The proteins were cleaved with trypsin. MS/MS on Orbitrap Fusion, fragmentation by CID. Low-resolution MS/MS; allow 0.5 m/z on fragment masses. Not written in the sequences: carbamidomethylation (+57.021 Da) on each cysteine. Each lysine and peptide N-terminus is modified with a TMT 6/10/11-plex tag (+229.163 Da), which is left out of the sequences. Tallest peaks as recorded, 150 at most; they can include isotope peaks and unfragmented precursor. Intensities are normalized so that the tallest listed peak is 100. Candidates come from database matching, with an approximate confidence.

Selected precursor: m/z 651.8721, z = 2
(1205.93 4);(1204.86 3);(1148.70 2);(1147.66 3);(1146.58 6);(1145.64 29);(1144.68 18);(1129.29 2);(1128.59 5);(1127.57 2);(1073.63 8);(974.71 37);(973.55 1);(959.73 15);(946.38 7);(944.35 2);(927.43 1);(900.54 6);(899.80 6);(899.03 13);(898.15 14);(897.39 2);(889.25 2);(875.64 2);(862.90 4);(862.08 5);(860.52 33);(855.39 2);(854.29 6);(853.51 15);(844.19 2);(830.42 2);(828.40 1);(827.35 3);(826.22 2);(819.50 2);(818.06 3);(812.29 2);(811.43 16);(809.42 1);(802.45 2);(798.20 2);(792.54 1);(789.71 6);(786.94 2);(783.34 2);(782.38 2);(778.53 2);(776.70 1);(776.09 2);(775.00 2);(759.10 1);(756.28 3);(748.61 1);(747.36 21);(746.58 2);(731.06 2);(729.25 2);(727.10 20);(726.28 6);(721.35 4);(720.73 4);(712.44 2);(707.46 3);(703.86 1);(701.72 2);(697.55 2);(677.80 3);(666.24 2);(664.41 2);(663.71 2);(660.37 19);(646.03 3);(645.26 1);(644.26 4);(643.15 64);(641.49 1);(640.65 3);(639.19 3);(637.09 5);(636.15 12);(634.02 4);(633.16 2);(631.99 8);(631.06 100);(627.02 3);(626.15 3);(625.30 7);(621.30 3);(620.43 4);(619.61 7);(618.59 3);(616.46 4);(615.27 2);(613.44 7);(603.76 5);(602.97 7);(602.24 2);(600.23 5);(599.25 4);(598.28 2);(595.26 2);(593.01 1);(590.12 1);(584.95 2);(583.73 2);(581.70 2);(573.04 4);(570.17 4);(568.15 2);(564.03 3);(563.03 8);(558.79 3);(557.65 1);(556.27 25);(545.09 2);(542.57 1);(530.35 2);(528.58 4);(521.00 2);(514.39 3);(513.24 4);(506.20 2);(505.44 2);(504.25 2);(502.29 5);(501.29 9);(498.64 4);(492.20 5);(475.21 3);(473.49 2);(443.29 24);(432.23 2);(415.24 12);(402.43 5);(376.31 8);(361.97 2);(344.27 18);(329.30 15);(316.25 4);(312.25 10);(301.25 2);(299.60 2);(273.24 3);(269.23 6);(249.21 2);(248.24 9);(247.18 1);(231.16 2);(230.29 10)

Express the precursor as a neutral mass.
The value is 1301.730 Da, the product of (m/z − 1.00728) and 2.

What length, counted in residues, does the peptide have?
It contains 10 residues.

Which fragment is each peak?
329.30 [y3] | 492.20 [y4] | 660.37 [y6] | 747.36 [y7] | 860.52 [y8] | 959.73 [y9] | 344.27 [b1] | 443.29 [b2] | 556.27 [b3] | 811.43 [b6] | 974.71 [b7] | 1128.59 [b9] | 312.25 [y3-NH3] | 475.21 [y4-NH3] | 625.30 [b4-H2O] | 316.25 [a1] | 415.24 [a2] | 643.15 [prec-H2O^2] | 626.15 [b4-H2O isotope] | 812.29 [b6 isotope]

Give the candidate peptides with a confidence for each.
- NVLSPAYPGR [0.99]

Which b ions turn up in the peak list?
b1, b2, b3, b6, b7 and b9.